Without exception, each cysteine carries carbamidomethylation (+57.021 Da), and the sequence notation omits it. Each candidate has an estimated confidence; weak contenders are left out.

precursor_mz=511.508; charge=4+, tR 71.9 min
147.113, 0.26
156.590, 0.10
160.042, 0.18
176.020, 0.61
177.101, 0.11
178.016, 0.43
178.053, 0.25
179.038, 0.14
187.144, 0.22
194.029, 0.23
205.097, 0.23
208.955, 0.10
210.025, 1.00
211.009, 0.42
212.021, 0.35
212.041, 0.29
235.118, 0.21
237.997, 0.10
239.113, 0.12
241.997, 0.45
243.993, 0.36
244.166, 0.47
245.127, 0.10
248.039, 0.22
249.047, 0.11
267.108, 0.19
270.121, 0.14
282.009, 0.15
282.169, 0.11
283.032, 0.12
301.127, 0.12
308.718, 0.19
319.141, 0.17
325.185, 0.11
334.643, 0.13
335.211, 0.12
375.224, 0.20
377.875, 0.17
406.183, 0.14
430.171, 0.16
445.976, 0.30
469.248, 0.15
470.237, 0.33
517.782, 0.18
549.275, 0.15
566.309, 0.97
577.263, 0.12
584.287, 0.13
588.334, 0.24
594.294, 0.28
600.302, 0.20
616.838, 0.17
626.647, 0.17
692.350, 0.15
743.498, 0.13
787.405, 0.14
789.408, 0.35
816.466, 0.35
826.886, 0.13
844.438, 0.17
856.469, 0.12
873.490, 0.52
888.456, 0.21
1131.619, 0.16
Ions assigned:
  147.113 y1
  244.166 y2
  245.127 b2
  377.875 y10(3+)
  406.183 b6(2+)
  517.782 y9(2+)
  566.309 y10(2+)
  600.302 y15(3+)
  616.838 y11(2+)
  1131.619 y10
Putative IDs: {"FPHEYHTPTSRFPTTPK": "90%"}
Explained intensity: 19% | Bonds covered: 6 of 16 | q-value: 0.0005 | Observed mass: 2042.003 Da

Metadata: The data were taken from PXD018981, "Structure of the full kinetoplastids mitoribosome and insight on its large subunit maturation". Species listed for the study: Leishmania tarentolae and Trypanosoma cruzi cruzi. Cryo-EM study of mitoribosomes purified from the kinetoplastid parasites Leishmania tarentolae and Trypanosoma cruzi. Proteomics of the purified mitoribosome samples identifies their protein composition. The two species are analysed separately, without a treatment comparison. Proteins were proteolysed with trypsin. Instrument | Q Exactive.